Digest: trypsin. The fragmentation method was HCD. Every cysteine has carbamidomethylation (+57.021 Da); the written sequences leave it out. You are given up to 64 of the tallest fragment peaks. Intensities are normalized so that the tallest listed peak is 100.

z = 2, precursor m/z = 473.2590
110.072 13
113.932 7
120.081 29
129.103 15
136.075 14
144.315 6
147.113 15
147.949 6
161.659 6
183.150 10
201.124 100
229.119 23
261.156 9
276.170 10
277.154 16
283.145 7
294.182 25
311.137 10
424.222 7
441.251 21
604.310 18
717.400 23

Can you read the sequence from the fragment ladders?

Precursor at m/z 473.2590 and 2+, hence neutral mass 944.503 Da.

y series, C-terminal residue first, counted from water plus a proton (19.018):
y1 147.113: +128.095 = K
y2 294.182: +147.069 = F
y3 441.251: +147.069 = F
y4 604.310: +163.059 = Y
y5 717.400: +113.090 = L/I
Spacing between the final y ion and MH+: 228.11 = maybe D + L/I, or E + V, or M + P; order not shown

Result: [228.11 Da]LYFFK, incomplete where a mass is shown. L is written for L/I.

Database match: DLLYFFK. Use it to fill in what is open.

The gap of 228.11 is DL, calculated 228.111.
Its calculated mass is 944.501 Da, and the precursor gives 944.503.

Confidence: 95%
Peak assignments: y1 147.11 | y2 294.18 | y3 441.25 | y4 604.31 | y5 717.40 | b2 229.12 | y1-H2O 129.10 | y2-H2O 276.17 | y2-NH3 277.15 | y3-NH3 424.22 | a2 201.12 | internal YF-CO 283.15 | internal YF 311.14 | imm F 120.08 | imm Y 136.08